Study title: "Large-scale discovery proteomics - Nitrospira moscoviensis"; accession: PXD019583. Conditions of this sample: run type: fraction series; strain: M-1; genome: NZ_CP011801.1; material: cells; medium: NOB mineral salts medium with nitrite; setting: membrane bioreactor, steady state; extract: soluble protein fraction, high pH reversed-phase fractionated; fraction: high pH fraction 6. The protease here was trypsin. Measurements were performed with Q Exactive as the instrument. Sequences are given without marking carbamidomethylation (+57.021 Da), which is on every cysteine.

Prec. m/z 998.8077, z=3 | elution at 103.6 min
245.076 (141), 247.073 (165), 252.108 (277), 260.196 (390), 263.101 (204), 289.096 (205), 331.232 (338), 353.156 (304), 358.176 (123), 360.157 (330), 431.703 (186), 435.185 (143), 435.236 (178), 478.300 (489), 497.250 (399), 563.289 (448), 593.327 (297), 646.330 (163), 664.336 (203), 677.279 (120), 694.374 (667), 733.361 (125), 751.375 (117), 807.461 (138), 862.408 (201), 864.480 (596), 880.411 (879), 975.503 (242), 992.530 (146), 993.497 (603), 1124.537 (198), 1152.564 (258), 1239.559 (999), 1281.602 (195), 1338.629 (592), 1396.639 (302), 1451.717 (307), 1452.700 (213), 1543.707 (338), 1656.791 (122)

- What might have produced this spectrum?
  #1 HNTPITSELMDVLFDECQGITDFAIK: very strong

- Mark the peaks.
  260.196  y2
331.232  y3
478.300  y4
593.327  y5
694.374  y6
807.461  y7
864.480  y8
992.530  y9
1152.564  y10
1281.602  y11
1396.639  y12
1543.707  y13
1656.791  y14
252.108  b2
353.156  b3
563.289  b5
664.336  b6
751.375  b7
880.411  b8
993.497  b9
497.250  b9^2
1124.537  b10
1239.559  b11
1338.629  b12
1451.717  b13
646.330  b6-H2O
733.361  b7-H2O
862.408  b8-H2O
431.703  b8-H2O^2
245.076  int. DE
247.073  int. MD
263.101  int. FD
289.096  int. CQ
360.157  int. LMD
435.185  int. TDFA

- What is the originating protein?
  Putative Tn7-like transposition protein C (NITMOv2_0118, A0A0K2G6J0), residues 334 to 359.

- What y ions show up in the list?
  y2, y3, y4, y5, y6, y7, y8, y9, y10, y11, y12, y13 and y14.